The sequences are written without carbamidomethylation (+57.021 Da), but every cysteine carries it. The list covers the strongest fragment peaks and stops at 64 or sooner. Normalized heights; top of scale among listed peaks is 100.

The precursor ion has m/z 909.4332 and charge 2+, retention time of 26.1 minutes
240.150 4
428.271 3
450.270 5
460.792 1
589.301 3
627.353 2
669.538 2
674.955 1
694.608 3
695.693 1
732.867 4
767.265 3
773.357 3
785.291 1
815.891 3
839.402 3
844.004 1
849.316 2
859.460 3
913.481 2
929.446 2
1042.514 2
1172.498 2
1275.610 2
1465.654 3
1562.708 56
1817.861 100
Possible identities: {"AAIPPPVY[Phospho]EEQDRPR": "90%"}
Modified residues: phosphorylation on Y8
Calculated mass: 1816.8509 Da
Error: +0.5 ppm
Intensity explained: 78%
Bonds covered: 5 of 14
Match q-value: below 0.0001
From protein: Splicing factor 45 (RBM17, Q96I25)
Residues: 207-221
Species: Homo sapiens
Precursor neutral mass: 1816.852 Da
Identified fragments:
| m/z | ion |
|---|---|
| 428.271 | y3 |
| 450.270 | b5 |
| 929.446 | y7 |
| 1465.654 | y11 |
| 1562.708 | y12 |
| 1817.861 | prec |

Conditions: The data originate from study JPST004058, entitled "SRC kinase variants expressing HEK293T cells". Sampled organism(s): Homo sapiens. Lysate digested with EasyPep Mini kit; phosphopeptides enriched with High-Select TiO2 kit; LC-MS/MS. enzyme=trypsin.